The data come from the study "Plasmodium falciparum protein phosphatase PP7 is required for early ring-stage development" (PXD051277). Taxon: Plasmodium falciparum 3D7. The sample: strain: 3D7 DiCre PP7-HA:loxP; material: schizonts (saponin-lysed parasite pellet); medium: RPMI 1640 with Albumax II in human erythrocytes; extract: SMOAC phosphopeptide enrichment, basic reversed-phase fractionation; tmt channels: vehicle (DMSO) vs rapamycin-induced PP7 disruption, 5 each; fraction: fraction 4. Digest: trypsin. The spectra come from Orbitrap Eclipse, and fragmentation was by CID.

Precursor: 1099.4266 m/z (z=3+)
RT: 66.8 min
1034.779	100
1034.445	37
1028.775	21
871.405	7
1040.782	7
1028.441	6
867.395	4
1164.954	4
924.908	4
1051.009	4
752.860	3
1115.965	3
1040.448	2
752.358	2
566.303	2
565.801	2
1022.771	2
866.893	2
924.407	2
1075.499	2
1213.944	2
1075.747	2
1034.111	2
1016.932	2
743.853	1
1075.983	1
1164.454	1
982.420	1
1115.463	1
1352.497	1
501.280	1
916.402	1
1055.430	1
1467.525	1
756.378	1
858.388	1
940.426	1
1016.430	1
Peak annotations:
b5	871.41
y12++ isotope	867.40
y13++ isotope	924.91
y10++ isotope	752.86
y10++	752.36
y7++ isotope	566.30
y7++	565.80
y12++	866.89
y13++	924.41
y15-H3PO4++ isotope	1016.93
y17-H3PO4++	1164.45
y6++	501.28
b4	756.38
y12-NH3++	858.39
b6-H3PO4	940.43
y15-H3PO4++	1016.43
Plausible peptides:
1) (tmt)-SYFEDS(ph)ES(ph)DDNDEEDEHRNSMK(tmt)	fairly high
Modified residues: a TMT 6/10/11-plex tag on the N-terminus, phosphorylation on S6, phosphorylation on S8 and a TMT 6/10/11-plex tag on K22
Molecular formula: C122[13C]8H194N32[15N]2O60P2S
Explained intensity: 15%
Measured neutral mass: 3295.258 Da